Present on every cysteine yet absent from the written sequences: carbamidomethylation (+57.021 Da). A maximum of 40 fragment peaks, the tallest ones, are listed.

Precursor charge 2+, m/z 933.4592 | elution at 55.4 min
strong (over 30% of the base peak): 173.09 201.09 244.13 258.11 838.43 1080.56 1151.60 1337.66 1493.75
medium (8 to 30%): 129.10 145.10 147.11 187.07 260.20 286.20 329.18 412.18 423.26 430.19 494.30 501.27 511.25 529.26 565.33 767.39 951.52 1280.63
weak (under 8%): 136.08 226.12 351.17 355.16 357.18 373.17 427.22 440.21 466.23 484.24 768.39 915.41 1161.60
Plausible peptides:
* TAAEGVGEAELASDAAYLK, probability 0.99
PTMs: none
Molecular formula: C80H128N20O31
Precursor mass error: -0.9 ppm
Bond coverage: 16 of 18
Measured neutral mass: 1864.904 Da
Residues whose order the peaks leave open: T1-A2, S13-D14
Annotated peaks:
m/z 129.10: y(1)-H2O
m/z 136.08: imm. Y
m/z 145.10: a(2)
m/z 147.11: y(1)
m/z 173.09: b(2)
m/z 187.07: int. EG
m/z 201.09: int. AE
m/z 226.12: b(3)-H2O
m/z 244.13: b(3)
m/z 258.11: int. AEG
m/z 260.20: y(2)
m/z 355.16: b(4)-H2O
m/z 357.18: int. AEGV
m/z 373.17: b(4)
m/z 412.18: b(5)-H2O
m/z 423.26: y(3)
m/z 430.19: b(5)
m/z 494.30: y(4)
m/z 501.27: a(6)
m/z 511.25: b(6)-H2O
m/z 529.26: b(6)
m/z 565.33: y(5)
m/z 767.39: y(7)
m/z 838.43: y(8)
m/z 915.41: b(10)
m/z 951.52: y(9)
m/z 1080.56: y(10)
m/z 1151.60: y(11)
m/z 1280.63: y(12)
m/z 1337.66: y(13)
m/z 1493.75: y(15)

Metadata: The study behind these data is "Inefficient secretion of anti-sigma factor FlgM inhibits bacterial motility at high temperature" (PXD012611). Sample: Escherichia coli. The sample: run type: fraction series; material: cells; pool: peptides of all growth temperatures (37°C and 42°C); extract: high pH reversed-phase peptide fraction. Proteolysis was carried out with trypsin. MS/MS acquired on Q Exactive.